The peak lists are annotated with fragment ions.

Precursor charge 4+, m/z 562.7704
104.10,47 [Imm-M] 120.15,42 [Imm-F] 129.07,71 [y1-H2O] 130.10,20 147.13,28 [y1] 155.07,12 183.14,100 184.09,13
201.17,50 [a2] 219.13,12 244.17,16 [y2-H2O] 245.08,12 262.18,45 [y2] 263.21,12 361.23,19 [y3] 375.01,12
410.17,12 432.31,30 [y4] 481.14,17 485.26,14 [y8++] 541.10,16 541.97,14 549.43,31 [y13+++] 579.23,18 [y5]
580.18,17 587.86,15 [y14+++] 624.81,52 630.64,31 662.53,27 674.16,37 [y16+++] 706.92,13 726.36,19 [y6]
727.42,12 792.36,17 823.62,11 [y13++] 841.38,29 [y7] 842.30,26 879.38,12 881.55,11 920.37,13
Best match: EVMQDYRDELKDFFAVDK
Posterior probability: 0.99
PTMs: none; Calculated mass: 2247.0518 Da; Precursor mass error: +0.3 ppm; Matched intensity: 52%; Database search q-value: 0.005; Neutral mass: 2247.052 Da; Order not fixed by the main ion series: E1-V2, M3-Q4, Y6-L10

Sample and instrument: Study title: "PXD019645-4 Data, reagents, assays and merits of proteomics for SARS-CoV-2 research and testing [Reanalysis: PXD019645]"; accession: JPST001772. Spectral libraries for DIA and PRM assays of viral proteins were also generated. The proteins were cleaved with trypsin. Instrument for these spectra: Orbitrap Fusion Lumos. Low-resolution MS/MS; allow 0.5 m/z on fragment masses.